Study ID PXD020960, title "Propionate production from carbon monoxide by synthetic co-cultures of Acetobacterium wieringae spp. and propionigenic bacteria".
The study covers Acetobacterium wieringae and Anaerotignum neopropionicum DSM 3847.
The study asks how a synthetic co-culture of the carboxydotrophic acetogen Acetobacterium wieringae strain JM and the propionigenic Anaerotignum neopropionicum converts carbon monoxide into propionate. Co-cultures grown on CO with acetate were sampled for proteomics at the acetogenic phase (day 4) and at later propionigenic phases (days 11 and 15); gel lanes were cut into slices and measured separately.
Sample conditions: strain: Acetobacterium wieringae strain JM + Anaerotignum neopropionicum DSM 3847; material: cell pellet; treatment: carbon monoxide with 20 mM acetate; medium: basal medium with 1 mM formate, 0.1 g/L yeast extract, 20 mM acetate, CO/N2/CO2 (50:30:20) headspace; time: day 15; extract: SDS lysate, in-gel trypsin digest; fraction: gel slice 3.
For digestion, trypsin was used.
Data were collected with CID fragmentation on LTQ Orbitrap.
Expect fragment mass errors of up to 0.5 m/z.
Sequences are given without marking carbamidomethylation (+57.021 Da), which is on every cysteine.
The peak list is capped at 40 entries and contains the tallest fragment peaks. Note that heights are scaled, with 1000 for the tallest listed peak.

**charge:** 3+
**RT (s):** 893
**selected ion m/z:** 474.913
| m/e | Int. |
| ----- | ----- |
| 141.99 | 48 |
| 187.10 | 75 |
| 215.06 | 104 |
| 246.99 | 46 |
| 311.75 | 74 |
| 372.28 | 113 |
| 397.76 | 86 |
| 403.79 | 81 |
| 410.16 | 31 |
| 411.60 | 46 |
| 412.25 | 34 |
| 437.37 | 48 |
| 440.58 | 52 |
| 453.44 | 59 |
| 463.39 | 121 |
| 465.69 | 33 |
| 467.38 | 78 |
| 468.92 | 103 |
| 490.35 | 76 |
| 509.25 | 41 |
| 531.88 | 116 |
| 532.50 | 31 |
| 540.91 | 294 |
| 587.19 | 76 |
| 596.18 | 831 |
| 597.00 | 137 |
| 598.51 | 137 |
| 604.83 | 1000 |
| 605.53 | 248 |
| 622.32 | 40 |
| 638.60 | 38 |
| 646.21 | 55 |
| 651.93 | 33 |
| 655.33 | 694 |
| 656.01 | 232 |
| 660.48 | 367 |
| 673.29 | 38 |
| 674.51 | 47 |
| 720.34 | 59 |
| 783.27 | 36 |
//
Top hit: ITQEEAEIHPQK
Match confidence: firm, 99%
Formula: C61H99N17O22; Cleavages seen: 6 of 11; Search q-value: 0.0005; Protein: Serine/threonine phosphatase stp (stp_2, A0A1F2PIK3); Location: 149-160; Species: Acetobacterium wieringae; Observed mass: 1421.717 Da
Interpreted peaks:
- y10++, 604.83
- y11++, 655.33
- y9++, 540.91
- y9-H2O++, 531.88
- y3, 372.28
- b2, 215.06
- p-H2O+++, 468.92
- y10+++, 403.79
- y4, 509.25
- y5, 622.32